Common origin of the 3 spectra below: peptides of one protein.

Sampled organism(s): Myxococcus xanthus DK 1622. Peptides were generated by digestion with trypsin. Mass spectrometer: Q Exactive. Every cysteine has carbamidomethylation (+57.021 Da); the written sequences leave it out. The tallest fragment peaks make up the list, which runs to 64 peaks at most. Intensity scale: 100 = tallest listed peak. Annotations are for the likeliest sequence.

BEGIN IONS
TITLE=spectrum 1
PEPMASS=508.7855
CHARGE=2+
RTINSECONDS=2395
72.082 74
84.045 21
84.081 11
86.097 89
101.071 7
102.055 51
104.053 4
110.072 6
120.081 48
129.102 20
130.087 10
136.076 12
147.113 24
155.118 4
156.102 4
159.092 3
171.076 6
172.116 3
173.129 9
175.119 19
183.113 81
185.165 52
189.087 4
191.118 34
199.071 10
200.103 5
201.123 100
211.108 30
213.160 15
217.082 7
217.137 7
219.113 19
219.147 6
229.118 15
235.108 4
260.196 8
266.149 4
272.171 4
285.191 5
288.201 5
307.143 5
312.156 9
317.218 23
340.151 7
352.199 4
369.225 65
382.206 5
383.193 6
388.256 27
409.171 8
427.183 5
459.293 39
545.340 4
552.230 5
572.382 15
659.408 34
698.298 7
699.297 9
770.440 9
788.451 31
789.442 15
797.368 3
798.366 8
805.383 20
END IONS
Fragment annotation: 147.113 y1 +K, 260.196 y2 +L, 317.218 y3 +G, 388.256 y4 +A, 459.293 y5 +A, 572.382 y6 +L, 659.408 y7 +S, 788.451 y8 +E, 229.118 b2 +EV, 129.102 y1-H2O, 130.087 y1-NH3, 770.440 y8-H2O, 211.108 b2-H2O, 340.151 b3-H2O, 427.183 b4-H2O, 102.055 a1, 201.123 a2, 189.087 internal-ES-CO, 199.071 internal-ES-H2O, 200.103 internal-AAG, 217.082 internal-ES, 72.082 immonium V, 84.045 immonium E-H2O, 84.081 immonium K-NH3, 86.097 immonium L/I
Proposed sequence: EVESLAAGLK [confident, 99%]

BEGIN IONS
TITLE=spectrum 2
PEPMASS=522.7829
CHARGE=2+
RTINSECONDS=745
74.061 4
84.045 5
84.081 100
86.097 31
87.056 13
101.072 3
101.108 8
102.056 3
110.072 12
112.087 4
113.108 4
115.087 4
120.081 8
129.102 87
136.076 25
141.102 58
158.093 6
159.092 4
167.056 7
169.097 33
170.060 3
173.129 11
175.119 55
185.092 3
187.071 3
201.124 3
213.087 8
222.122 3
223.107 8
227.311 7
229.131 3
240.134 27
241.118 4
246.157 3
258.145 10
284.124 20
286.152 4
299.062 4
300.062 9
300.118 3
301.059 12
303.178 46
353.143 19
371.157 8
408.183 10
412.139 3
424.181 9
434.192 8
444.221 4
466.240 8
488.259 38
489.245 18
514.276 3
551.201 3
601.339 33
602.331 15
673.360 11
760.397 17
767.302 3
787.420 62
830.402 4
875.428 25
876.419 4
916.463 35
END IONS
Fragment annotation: 175.119 y1 +R, 246.157 y2 +A, 488.259 y5 +GNA, 601.339 y6 +I, 787.420 y7 +W, 916.463 y8 +E, 258.145 b2 +KE, 444.221 b3 +W, 158.093 y1-NH3, 229.131 y2-NH3, 240.134 b2-H2O, 241.118 b2-NH3, 101.108 a1, 514.276 precursor-NH3^2, 84.045 immonium E-H2O, 84.081 immonium K-NH3, 86.097 immonium L/I, 87.056 immonium N, 102.056 immonium E, 112.087 immonium R-NH3, 159.092 immonium W
Proposed sequence: KEWIGNAAR [confident, 99%]

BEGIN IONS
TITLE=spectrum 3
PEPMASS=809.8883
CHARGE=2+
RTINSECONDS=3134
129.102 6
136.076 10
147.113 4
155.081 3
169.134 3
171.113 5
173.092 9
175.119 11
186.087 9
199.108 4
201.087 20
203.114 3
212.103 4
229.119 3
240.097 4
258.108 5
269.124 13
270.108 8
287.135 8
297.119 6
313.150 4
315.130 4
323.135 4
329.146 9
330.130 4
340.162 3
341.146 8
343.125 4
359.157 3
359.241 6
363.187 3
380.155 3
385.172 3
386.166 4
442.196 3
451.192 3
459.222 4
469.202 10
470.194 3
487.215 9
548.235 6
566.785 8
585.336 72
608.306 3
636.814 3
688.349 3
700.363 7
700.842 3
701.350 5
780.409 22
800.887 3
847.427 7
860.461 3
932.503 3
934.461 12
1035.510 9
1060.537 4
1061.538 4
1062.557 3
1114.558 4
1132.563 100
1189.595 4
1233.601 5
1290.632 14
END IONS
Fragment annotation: 175.119 y1 +R, 359.241 y3 +AL, 585.336 y5 +PE, 700.363 y6 +D, 847.427 y7 +F, 934.461 y8 +S, 1035.510 y9 +T, 1132.563 y10 +P, 566.785 y10^2, 1233.601 y11 +T, 1290.632 y12 +G, 201.087 b2 +AE, 329.146 b3 +Q, 386.166 b4 +G, 487.215 b5 +T, 459.222 y8-NH3^2, 1114.558 y10-H2O, 608.306 y11-H2O^2, 636.814 y12-H2O^2, 700.842 y13-H2O^2, 469.202 b5-H2O, 173.092 a2, 800.887 precursor-H2O^2, 171.113 internal-TP-CO, 186.087 internal-QG, 199.108 internal-TP, 240.097 internal-EQ-H2O, 258.108 internal-EQ, 269.124 internal-QGT-H2O, 287.135 internal-QGT, 297.119 internal-EQG-H2O, 315.130 internal-EQG, 548.235 internal-PTSFD, 701.350 y13-H2O^2 13C
Proposed sequence: AEQGTPTSFDPEALR [confident, 99%]

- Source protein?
  acyl-CoA oxidase (MXAN_6432, Q1CYG7).

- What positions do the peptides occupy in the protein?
  AEQGTPTSFDPEALR (35-49), KEWIGNAAR (209-217), EVESLAAGLK (400-409).

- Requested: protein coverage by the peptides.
  34 of 660 residues; coverage 5%.